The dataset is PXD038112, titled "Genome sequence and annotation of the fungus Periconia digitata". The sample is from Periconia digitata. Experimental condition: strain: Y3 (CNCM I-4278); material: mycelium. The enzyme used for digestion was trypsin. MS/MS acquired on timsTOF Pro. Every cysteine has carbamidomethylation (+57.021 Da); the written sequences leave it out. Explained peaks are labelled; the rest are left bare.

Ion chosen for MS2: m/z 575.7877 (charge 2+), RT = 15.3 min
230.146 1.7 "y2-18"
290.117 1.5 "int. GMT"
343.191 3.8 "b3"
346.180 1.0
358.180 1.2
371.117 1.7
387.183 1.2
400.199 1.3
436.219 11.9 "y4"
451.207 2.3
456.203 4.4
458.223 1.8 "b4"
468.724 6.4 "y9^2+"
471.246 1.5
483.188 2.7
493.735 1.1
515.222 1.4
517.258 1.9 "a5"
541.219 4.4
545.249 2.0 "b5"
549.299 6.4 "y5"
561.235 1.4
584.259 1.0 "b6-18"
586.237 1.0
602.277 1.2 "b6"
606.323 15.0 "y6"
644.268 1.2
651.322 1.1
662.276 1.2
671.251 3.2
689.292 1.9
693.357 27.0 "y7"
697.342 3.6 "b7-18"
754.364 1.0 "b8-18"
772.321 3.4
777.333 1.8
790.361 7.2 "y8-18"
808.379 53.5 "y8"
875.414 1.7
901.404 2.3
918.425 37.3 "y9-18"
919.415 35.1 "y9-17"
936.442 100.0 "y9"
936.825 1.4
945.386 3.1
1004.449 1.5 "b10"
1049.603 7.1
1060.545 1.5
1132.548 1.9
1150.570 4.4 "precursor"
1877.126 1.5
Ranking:
  TIQDSGIGMTK, probability 0.99
Modifications: none
Molecular formula: C47H83N13O18S
Theoretical neutral mass: 1149.5700 Da
Precursor mass error: -7.9 ppm
Intensity explained: 84%
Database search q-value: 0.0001
Protein match: Histidine kinase/HSP90-like ATPase domain-containing protein (PDIGIT_LOCUS8746, A0A9W4XS87)
Residues: 76-86
Neutral mass: 1149.561 Da